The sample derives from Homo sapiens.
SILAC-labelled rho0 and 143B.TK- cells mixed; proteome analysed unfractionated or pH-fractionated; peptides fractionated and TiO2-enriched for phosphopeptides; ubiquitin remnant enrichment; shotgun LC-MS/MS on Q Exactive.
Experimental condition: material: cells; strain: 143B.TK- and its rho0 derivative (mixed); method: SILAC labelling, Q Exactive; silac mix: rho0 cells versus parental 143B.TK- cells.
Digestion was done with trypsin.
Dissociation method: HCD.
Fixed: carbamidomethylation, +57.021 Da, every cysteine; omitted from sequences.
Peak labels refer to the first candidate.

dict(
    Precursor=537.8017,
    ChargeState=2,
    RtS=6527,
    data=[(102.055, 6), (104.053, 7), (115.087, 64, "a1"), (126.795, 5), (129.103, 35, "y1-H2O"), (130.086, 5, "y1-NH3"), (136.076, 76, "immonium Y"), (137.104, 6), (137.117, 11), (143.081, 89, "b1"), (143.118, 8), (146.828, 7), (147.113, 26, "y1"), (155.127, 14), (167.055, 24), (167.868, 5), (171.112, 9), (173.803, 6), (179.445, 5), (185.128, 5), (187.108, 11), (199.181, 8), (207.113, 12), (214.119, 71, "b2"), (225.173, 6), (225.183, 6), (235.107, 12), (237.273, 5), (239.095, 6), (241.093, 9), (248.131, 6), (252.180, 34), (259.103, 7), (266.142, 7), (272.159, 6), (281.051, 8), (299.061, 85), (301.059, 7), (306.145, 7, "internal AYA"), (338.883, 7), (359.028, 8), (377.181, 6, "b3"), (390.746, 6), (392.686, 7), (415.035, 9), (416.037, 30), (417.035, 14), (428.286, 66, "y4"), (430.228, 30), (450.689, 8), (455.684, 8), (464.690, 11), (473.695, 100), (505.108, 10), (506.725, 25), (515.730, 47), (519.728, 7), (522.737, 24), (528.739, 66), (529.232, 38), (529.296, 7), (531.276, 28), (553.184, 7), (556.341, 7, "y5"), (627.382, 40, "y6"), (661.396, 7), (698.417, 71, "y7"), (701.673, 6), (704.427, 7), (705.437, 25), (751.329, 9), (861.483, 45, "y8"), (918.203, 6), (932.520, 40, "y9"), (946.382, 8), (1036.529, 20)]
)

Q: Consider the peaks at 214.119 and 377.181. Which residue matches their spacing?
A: The difference is 163.062, which corresponds to tyrosine (Y), residue mass 163.063.

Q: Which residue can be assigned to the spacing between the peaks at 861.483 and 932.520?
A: Taking the difference yields 71.037, in agreement with alanine (A), residue mass 71.037.

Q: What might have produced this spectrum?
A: [+43.0058]-VAYAAQPALK (99%)

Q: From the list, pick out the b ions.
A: b1, b2 and b3.